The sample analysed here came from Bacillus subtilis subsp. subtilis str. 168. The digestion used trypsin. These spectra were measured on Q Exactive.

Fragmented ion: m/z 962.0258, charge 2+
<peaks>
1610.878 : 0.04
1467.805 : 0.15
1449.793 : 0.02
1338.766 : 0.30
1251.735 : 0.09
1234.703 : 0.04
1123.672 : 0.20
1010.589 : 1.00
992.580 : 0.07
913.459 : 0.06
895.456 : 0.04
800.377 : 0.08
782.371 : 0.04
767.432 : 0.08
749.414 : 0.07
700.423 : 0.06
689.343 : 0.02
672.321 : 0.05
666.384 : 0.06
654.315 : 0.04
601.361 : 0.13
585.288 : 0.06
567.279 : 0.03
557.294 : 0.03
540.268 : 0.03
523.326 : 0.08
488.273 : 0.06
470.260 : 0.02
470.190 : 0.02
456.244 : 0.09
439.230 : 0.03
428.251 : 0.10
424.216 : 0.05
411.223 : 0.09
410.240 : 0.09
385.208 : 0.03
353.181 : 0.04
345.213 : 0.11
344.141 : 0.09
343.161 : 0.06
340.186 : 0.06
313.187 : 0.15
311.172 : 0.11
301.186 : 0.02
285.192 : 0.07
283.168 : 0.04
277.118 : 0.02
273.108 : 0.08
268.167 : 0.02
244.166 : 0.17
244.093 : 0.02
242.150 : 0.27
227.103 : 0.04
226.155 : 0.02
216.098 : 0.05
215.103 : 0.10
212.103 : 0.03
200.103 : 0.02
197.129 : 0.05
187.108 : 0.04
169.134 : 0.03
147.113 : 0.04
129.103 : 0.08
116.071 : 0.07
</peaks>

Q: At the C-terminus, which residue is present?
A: K, that is, lysine.

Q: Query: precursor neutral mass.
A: The value is 1922.037 Da, the product of (m/z − 1.00728) and 2.

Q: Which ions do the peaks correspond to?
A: 1010.589 [y9], 1338.766 [y12], 242.150 [b3], 1123.672 [y10], 244.166 [y2], 313.187 [b4], 1467.805 [y13], 601.361 [y5], 311.172 [PNV internal], 345.213 [y3], 428.251 [a5], 215.103 [AE(+14.02) internal], 456.244 [b5], 1251.735 [y11], 410.240 [PNVV internal], 129.103 [y1-H2O], 800.377 [b8], 523.326 [PNVVL internal], 273.108 [E(+14.02)E internal], 285.192 [a4], 992.580 [y9-H2O], 585.288 [b6], 488.273 [y4], 913.459 [b9], 666.384 [PNVVLE(+14.02) internal], 700.423 [y6], 672.321 [b7], 216.098 [SQ internal], 187.108 [AE(+14.02)-CO internal], 782.371 [b8-H2O], 1234.703 [y11-NH3], 147.113 [y1], 654.315 [b7-H2O], 1610.878 [y14], 895.456 [b9-H2O], 557.294 [a6], 567.279 [b6-H2O], 385.208 [GLAE(+14.02) internal], 212.103 [PN internal], 226.155 [y2-H2O], 470.260 [y4-H2O], 1449.793 [y13-H2O]

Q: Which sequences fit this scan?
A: AGLAE(+14.02)ESQIPNVVLE(+14.02)TPK
Confidence: 90%

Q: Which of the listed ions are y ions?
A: y1, y2, y3, y4, y5, y6, y9, y10, y11, y12, y13 and y14.

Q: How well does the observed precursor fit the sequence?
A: Computed m/z 962.0253, giving +0.5 ppm error.

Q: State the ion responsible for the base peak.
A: Assignment for m/z 1010.589: y9, i.e. the last 9 residues (PNVVLETPK), charge 1+.